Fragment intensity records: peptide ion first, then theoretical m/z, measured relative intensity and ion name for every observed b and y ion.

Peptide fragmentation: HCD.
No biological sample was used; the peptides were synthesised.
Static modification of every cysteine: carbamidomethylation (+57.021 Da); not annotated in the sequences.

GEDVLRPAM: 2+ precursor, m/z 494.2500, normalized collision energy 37
150.0583	90	y1
187.0713	509	b2
221.0954	30	y2
302.0983	480	b3
318.1482	310	y3
401.1667	40	b4
474.2493	350	y4
514.2507	10	b5
587.3334	999	y5
670.3519	140	b6
686.4018	440	y6
801.4287	889	y7
838.4418	20	b8

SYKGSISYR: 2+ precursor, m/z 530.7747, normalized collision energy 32
175.1190	40	y1
251.1026	50	b2
338.1823	10	y2
405.7271	539	y7++
425.2143	60	y3
436.2191	30	b4
487.2587	70	y8++
523.2511	10	b5
538.2984	50	y4
625.3304	130	y5
636.3351	10	b6
682.3519	999	y6
810.4468	330	y7

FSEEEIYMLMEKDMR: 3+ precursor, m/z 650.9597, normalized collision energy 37
175.1190	170	y1
235.1077	180	b2
306.1594	999	y2
364.1503	20	b3
405.1859	20	y6++
421.1864	90	y3
461.7279	60	y7++
527.2481	80	y8++
549.2814	150	y4
608.7798	130	y9++
622.2355	20	b5
665.3218	30	y10++
678.3239	240	y5
794.3644	20	y12++
809.3644	519	y6
902.4017	20	y14++
922.4485	509	y7
1053.4890	440	y8
1216.5522	579	y9
1329.6364	120	y10
1458.6790	20	y11

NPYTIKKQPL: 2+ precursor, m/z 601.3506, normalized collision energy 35
132.1019	40	y1
212.1030	80	b2
229.1547	999	y2
357.2133	30	y3
375.1663	130	b3
414.2711	40	y7++
423.2476	20	b7++
476.2140	70	b4
485.3082	70	y4
487.2769	30	b8++
495.8028	80	y8++
544.3292	300	y9++
589.2980	20	b5
613.4032	120	y5
717.3930	20	b6
726.4872	70	y6
827.5349	150	y7
845.4880	60	b7
973.5466	130	b8
990.5983	60	y8

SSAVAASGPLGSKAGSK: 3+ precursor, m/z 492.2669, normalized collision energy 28
147.1128	20	y1
175.0713	130	b2
234.1448	10	y2
246.1084	200	b3
291.1663	20	y3
345.1768	90	b4
362.2034	30	y4
416.2140	30	b5
422.7480	170	y9++
451.2587	250	y10++
490.2984	20	y5
494.7747	420	y11++
530.2933	460	y12++
557.2986	40	b13++
565.8118	999	y13++
577.3304	40	y6
615.3461	330	y14++
634.3519	190	y7
650.8646	250	y15++
694.3806	30	y16++
747.4359	40	y8
844.4887	130	y9
901.5101	100	y10
988.5422	100	y11
1059.5793	30	y12
1130.6165	20	y13

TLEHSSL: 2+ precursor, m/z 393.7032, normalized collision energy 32
110.0706	999	imm(H)
132.1019	609	y1
215.1390	480	b2
219.1339	260	y2
443.2249	679	y4
481.2405	180	b4
568.2725	160	b5
572.2675	769	y5
685.3515	310	y6

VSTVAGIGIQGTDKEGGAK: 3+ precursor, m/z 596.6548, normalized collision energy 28
147.1128	20	y1
187.1077	100	b2
288.1554	50	b3
332.1928	40	y4
387.2238	20	b4
458.2609	10	b5
461.2354	10	y5
495.7462	40	y10++
552.2882	40	y11++
580.7990	220	y12++
589.3304	30	y6
637.3409	90	y13++
665.8517	500	y14++
701.3702	999	y15++
704.3574	10	y7
750.9045	280	y16++
801.4283	320	y17++
805.4050	20	y8
844.9443	240	y18++
862.4265	110	y9
990.4850	80	y10
1103.5691	20	y11
1160.5906	80	y12
1330.6962	10	y14

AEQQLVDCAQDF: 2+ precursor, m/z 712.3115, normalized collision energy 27
166.0863	653	y1
201.0870	192	b2
281.1132	653	y2
329.1456	269	b3
409.1718	346	y3
457.2041	461	b4
480.2089	192	y4
570.2882	999	b5
640.2396	115	y5
669.3566	768	b6
755.2665	307	y6
784.3835	77	b7
854.3349	115	y7
944.4142	115	b8
967.4189	77	y8
1015.4513	115	b9

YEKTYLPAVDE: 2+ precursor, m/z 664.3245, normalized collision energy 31
148.0604	280	y1
263.0874	999	y2
293.1132	110	b2
362.1558	140	y3
421.2082	50	b3
433.1929	30	y4
448.2316	140	b7++
483.7502	90	b8++
522.2559	70	b4
530.2457	669	y5
533.2844	20	b9++
643.3297	70	y6
685.3192	110	b5
798.4033	529	b6
895.4560	20	b7
966.4931	400	b8
1035.5356	80	y9
1065.5615	200	b9
1180.5885	30	b10

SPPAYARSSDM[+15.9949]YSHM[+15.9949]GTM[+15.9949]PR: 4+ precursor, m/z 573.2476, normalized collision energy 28
185.0921	203	b2
282.1448	13	b3
431.1889	27	y7++
577.2762	40	y5
629.7543	27	y10++
646.6028	27	y16+++
670.2819	67	y17+++
702.6328	999	y18+++
724.3116	27	y6

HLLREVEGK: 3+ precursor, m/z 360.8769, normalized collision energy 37
147.1128	460	y1
204.1343	749	y2
251.1503	999	b2
260.6714	480	b4++
325.1927	739	b5++
333.1768	100	y3
364.2343	100	b3
374.7269	260	b6++
415.7402	50	y7++
432.2453	50	y4
439.2481	80	b7++
472.2822	40	y8++
520.3354	70	b4
561.2878	30	y5
649.3780	210	b5
717.3890	50	y6
748.4464	80	b6
830.4730	40	y7

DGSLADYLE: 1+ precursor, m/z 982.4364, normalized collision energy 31
173.0557	106	b2
260.0877	999	b3
261.1445	521	y2
373.1718	425	b4
444.2089	595	b5
559.2358	786	b6
722.2991	414	b7

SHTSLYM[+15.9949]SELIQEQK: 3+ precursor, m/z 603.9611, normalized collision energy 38
147.1128	480	y1
225.0982	999	b2
275.1714	420	y2
326.1459	280	b3
345.1663	60	b6++
404.2140	290	y3
413.1779	350	b4
526.2620	899	b5
532.2725	470	y4
645.3566	679	y5
689.3253	939	b6
758.4407	529	y6
836.3607	180	b7
887.4833	80	y7
923.3928	80	b8
974.5153	240	y8
1052.4353	160	b9
1165.5194	70	b10